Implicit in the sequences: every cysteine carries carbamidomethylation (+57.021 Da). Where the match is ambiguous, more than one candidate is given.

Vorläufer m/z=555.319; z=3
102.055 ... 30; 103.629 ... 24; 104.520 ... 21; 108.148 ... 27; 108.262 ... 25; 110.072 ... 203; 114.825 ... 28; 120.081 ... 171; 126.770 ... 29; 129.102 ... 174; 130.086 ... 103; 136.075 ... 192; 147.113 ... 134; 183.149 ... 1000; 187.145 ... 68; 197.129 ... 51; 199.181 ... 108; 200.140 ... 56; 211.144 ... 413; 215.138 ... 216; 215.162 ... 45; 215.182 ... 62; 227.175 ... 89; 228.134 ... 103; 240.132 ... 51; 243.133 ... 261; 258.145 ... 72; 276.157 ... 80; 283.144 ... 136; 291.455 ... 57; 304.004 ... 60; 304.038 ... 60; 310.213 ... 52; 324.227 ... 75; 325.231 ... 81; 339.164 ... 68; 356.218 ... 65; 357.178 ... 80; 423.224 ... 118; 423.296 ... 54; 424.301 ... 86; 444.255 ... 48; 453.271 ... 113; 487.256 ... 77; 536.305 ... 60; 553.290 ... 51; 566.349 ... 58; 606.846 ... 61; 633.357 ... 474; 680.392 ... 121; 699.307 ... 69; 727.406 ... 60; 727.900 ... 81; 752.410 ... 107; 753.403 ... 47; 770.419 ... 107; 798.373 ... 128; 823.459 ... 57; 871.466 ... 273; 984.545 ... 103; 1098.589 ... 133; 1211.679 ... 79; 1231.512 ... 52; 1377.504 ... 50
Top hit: PILELNITHPLFEK, probability 99%
Modifications: none
Monoisotopic mass: 1662.9345 Da
Share of listed intensity explained: 77%
Cleavages seen: 12 of 13
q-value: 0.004
Protein match: Chaperone protein HtpG (htpG, A0AAI8MM16)
Species: Helicobacter cinaedi
Precursor neutral mass: 1662.935 Da
Annotated peaks:
102.055 ... 30 = imm. E; 103.629 ... 24 = unknown; 104.520 ... 21 = unknown; 108.148 ... 27 = unknown; 108.262 ... 25 = unknown; 110.072 ... 203 = imm. H; 114.825 ... 28 = unknown; 120.081 ... 171 = imm. F; 126.770 ... 29 = unknown; 129.102 ... 174 = y1-18; 130.086 ... 103 = y1-17; 136.075 ... 192 = unknown; 147.113 ... 134 = y1; 183.149 ... 1000 = a2; 187.145 ... 68 = int(IT-28); 197.129 ... 51 = int(IT-18); 199.181 ... 108 = int(IL-28); 200.140 ... 56 = int(LN-28); 211.144 ... 413 = b2; 215.138 ... 216 = int(IT); 215.162 ... 45 = unknown; 215.182 ... 62 = unknown; 227.175 ... 89 = int(IL); 228.134 ... 103 = int(LN); 240.132 ... 51 = unknown; 243.133 ... 261 = int(LE); 258.145 ... 72 = y2-18; 276.157 ... 80 = y2; 283.144 ... 136 = unknown; 291.455 ... 57 = unknown; 304.004 ... 60 = unknown; 304.038 ... 60 = unknown; 310.213 ... 52 = unknown; 324.227 ... 75 = b3; 325.231 ... 81 = unknown; 339.164 ... 68 = int(ELN-18); 356.218 ... 65 = int(ILE); 357.178 ... 80 = int(ELN); 423.224 ... 118 = y3; 423.296 ... 54 = unknown; 424.301 ... 86 = unknown; 444.255 ... 48 = unknown; 453.271 ... 113 = b4; 487.256 ... 77 = int(PLFE); 536.305 ... 60 = y4; 553.290 ... 51 = unknown; 566.349 ... 58 = b5; 606.846 ... 61 = unknown; 633.357 ... 474 = y5; 680.392 ... 121 = b6; 699.307 ... 69 = unknown; 727.406 ... 60 = y12^2+; 727.900 ... 81 = unknown; 752.410 ... 107 = y6-18; 753.403 ... 47 = y6-17; 770.419 ... 107 = y6; 798.373 ... 128 = unknown; 823.459 ... 57 = unknown; 871.466 ... 273 = y7; 984.545 ... 103 = y8; 1098.589 ... 133 = y9; 1211.679 ... 79 = y10; 1231.512 ... 52 = unknown; 1377.504 ... 50 = unknown

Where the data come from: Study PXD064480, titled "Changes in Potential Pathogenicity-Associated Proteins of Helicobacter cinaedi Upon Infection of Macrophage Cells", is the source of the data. The sample was prepared from Helicobacter cinaedi CCUG 18818 = ATCC BAA-847. Conditions of this sample: strain: ATCC BAA-847. Proteins were proteolysed with trypsin. Instrument of acquisition: Q Exactive HF.